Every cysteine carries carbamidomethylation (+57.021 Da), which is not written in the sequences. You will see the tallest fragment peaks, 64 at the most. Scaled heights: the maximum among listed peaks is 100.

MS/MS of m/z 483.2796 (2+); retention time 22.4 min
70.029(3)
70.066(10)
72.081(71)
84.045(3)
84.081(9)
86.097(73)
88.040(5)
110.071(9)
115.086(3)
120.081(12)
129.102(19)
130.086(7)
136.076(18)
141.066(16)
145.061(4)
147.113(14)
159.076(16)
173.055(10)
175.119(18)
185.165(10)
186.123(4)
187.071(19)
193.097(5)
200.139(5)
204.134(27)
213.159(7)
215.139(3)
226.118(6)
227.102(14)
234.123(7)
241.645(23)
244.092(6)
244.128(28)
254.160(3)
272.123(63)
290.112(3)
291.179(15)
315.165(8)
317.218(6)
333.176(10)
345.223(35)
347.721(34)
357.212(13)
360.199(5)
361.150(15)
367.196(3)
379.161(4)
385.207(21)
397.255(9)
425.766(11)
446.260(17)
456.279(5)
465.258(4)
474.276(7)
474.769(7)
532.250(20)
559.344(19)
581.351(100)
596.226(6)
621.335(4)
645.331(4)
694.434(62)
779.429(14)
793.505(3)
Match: N[Deamidated]GVIVHGLR
Estimated confidence: near certain
Chemical formula: C42H72N14O12; Calculated mass: 964.5454 Da; Precursor mass error: -0.8 ppm; Intensity explained: 64%; Backbone bonds with an ion: 7 of 8; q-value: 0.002; Neutral mass: 964.545 Da
Matched peaks:
y1 175.119
y3 345.223
y4++ 241.645
y5 581.351
y5++ 291.179
y6 694.434
y6++ 347.721
y7 793.505
y7++ 397.255
y8++ 425.766
b2 173.055
b3 272.123
b4 385.207
b6 621.335
y4-NH3 465.258
b4-H2O 367.196
a1 88.040
a2 145.061
a3 244.128
a4 357.212
prec-H2O++ 474.276
prec-NH3++ 474.769
internal VI-CO 185.165
internal VI 213.159
imm(V) 72.081
imm(L/I) 86.097
imm(H) 110.071

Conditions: Sample conditions: material: salivary glands (mature females); extract: soluble protein, trypsin digest. The enzyme used for digestion was trypsin. MS/MS acquired on Q Exactive Plus.